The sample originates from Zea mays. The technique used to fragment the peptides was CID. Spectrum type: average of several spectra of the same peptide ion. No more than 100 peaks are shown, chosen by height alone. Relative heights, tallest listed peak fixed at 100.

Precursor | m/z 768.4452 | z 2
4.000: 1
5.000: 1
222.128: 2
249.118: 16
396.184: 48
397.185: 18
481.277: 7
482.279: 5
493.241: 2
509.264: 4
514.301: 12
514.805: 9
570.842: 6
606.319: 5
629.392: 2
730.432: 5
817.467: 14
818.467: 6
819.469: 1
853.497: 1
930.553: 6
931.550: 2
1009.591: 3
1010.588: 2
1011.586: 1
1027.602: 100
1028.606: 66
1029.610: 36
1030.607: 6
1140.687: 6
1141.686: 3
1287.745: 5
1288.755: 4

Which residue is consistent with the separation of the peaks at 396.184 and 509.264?
Gap of 113.080 observed, consistent with residue mass 113.084 for leucine or isoleucine (L/I).

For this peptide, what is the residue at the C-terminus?
It is arginine (R).

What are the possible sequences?
1) TFFIPISTLLLDR, confident

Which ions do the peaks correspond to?
m/z 629.392: y5
m/z 730.432: y6
m/z 817.467: y7
m/z 930.553: y8
m/z 1027.602: y9
m/z 514.301: y9^2
m/z 1140.687: y10
m/z 570.842: y10^2
m/z 1287.745: y11
m/z 249.118: b2
m/z 396.184: b3
m/z 509.264: b4
m/z 606.319: b5
m/z 1009.591: y9-18
m/z 481.277: a4
m/z 397.185: b3 13C
m/z 514.805: y9^2 13C
m/z 818.467: y7 13C
m/z 819.469: y7 13C2
m/z 931.550: y8 13C
m/z 1010.588: y9-18 13C
m/z 1011.586: y9-18 13C2
m/z 1028.606: y9 13C
m/z 1029.610: y9 13C2
m/z 1030.607: y9 13C3
m/z 1141.686: y10 13C
m/z 1288.755: y11 13C

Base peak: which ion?
The peak at m/z 1027.602 is y9: the last 9 residues (PISTLLLDR), charge 1+.

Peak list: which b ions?
b2, b3, b4 and b5.